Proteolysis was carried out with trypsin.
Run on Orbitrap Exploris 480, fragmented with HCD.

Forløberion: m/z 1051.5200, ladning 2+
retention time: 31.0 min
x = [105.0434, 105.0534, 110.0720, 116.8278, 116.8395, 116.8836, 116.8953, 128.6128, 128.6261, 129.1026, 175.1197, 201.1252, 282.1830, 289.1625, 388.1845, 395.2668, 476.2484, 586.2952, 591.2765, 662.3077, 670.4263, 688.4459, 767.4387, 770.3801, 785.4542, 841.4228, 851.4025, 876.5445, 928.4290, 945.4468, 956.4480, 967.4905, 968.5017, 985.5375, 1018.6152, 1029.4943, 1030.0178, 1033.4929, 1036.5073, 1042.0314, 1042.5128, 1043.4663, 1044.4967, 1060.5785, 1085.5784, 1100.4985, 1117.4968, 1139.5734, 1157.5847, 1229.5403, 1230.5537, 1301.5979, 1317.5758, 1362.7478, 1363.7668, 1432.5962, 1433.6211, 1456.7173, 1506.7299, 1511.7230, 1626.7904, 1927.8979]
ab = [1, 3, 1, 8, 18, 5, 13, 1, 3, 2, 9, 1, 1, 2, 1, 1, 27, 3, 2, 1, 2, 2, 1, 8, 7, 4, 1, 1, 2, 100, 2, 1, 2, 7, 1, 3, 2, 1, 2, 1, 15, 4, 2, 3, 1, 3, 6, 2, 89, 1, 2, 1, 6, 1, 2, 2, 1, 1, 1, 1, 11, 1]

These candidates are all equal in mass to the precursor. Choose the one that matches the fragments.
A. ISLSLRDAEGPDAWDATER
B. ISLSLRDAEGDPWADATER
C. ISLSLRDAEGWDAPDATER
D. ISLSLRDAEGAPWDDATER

B. Matched fragment ions of the b and y series: 14 for A, 16 for B, 14 for C and 14 for D.

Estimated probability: 99%
Peaks accounted for:
175.1197,y(1)
476.2484,y(4)
591.2765,y(5)
662.3077,y(6)
945.4468,y(8)
1117.4968,y(10)
1317.5758,y(12)
1432.5962,y(13)
851.4025,y(15)^2
201.1252,b(2)
670.4263,b(6)
785.4542,b(7)
985.5375,b(9)
1157.5847,b(11)
1626.7904,b(15)
1927.8979,b(18)
388.1845,y(3)-17
928.4290,y(8)-17
767.4387,b(7)-18
968.5017,b(9)-17
1139.5734,b(11)-18
1042.5128,prec-18^2
Probably co-isolated: LAPLPVQGVAATGADVASTEAEGSDAPSPAENR, charge 3, m/z 1050.19; its peaks: b(3) 282.1830, y(2) 289.1625, b(4) 395.2668, y(5) 586.2952, y(7) 770.3801, y(8) 841.4228, y(9) 956.4480, y(11) 1100.4985, y(12) 1229.5403